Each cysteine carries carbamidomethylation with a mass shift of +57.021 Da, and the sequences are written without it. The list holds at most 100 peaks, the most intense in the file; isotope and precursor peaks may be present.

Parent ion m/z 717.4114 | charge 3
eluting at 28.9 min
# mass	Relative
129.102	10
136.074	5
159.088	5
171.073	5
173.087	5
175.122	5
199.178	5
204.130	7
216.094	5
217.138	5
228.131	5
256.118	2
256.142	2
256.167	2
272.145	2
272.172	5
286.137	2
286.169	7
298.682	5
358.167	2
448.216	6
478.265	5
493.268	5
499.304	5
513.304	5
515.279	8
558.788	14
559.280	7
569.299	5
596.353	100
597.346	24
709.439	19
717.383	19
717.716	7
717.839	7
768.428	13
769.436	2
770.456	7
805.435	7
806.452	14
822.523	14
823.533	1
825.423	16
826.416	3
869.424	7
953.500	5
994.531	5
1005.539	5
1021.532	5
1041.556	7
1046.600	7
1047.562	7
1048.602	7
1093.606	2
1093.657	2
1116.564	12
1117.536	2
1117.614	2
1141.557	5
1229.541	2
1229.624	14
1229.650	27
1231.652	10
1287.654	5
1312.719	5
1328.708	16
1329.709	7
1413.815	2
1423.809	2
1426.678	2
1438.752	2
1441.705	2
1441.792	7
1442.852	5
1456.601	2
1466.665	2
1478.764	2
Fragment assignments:
* 175.122 = y1
* 272.172 = y2
* 499.304 = y5
* 596.353 = y6
* 298.682 = y6 2+
* 709.439 = y7
* 822.523 = y8
* 559.280 = b6
* 1116.564 = b11
* 558.788 = b11 2+
* 1229.624 = b12
* 1328.708 = b13
* 1441.792 = b14
* 1423.809 = b14-H2O
* 256.167 = internal-ALA
* 823.533 = y8 isotope
* 1329.709 = b13 isotope
Rank 1: TALADSLKNSDLVIIPAGVPR (0.90)
Modified residues: none | Molecular formula: C95H164N26O30 | Calculated monoisotopic mass: 2149.2107 Da | Mass error: +0.8 ppm | Matched intensity: 39% | Cleavages seen: 9 of 20

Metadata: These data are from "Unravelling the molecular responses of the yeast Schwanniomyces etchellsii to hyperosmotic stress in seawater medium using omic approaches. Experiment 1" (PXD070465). Sample conditions: organism: Schwanniomyces etchellsii; strain: CECT 11406; material: yeast cells. Proteolysis: trypsin. Analysis was carried out on TripleTOF 6600+.